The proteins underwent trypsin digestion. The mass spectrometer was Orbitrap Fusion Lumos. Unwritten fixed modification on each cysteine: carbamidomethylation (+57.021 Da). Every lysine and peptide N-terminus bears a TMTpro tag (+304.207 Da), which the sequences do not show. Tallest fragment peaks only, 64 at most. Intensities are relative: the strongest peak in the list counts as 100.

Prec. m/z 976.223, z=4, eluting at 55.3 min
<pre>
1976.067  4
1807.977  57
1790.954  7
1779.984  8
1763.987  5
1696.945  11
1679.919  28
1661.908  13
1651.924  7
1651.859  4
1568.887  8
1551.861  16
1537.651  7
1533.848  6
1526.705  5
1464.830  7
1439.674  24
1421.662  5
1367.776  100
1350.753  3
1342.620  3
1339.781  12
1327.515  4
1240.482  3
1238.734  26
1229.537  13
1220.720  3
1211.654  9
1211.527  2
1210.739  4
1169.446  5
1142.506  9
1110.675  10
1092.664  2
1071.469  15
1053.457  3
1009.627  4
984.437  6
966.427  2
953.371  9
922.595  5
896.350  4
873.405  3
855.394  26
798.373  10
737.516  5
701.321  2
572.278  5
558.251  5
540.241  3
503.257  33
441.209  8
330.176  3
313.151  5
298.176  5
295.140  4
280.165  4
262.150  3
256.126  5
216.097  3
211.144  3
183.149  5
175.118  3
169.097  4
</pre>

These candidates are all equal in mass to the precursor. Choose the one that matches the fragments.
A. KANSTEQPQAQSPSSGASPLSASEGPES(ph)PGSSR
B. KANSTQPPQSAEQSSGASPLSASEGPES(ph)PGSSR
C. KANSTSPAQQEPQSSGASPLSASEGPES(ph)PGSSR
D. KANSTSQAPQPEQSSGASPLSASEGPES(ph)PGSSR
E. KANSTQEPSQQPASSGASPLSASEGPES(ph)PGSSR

Select E (KANSTQEPSQQPASSGASPLSASEGPES(ph)PGSSR). The b and y ion matches total 16 for A, 15 for B, 14 for C, 14 for D and 20 for E.

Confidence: 99%
Interpreted peaks:
int. PA 169.097
y1+ 175.118
int. PL-CO 183.149
int. PL 211.144
int. SQ 216.097
y2+ 262.150
int. SPL-H2O 280.165
int. PSQ-H2O 295.140
int. SPL 298.176
int. PSQ 313.151
int. PSQQ 441.209
y5+ 503.257
y6-H3PO4+ 572.278
y7-H3PO4+ 701.321
b1+ 737.516
y8-H3PO4+ 798.373
y9-H3PO4+ 855.394
y8+ 896.350
b3+ 922.595
y9+ 953.371
y10-H3PO4+ 984.437
b4+ 1009.627
y11-H3PO4+ 1071.469
b5-H2O+ 1092.664
b5+ 1110.675
y12-H3PO4+ 1142.506
y11+ 1169.446
a6+ 1210.739
b6-H2O+ 1220.720
y13-H3PO4+ 1229.537
b6+ 1238.734
y12+ 1240.482
y13+ 1327.515
a7+ 1339.781
y14-H3PO4+ 1342.620
b7-NH3+ 1350.753
b7+ 1367.776
y15-H3PO4+ 1439.674
b8+ 1464.830
y16-H3PO4+ 1526.705
b9-H2O+ 1533.848
y15+ 1537.651
b9+ 1551.861
a10+ 1651.924
b10-H2O+ 1661.908
b10+ 1679.919
a11+ 1779.984
b11-NH3+ 1790.954
b11+ 1807.977
b13+ 1976.067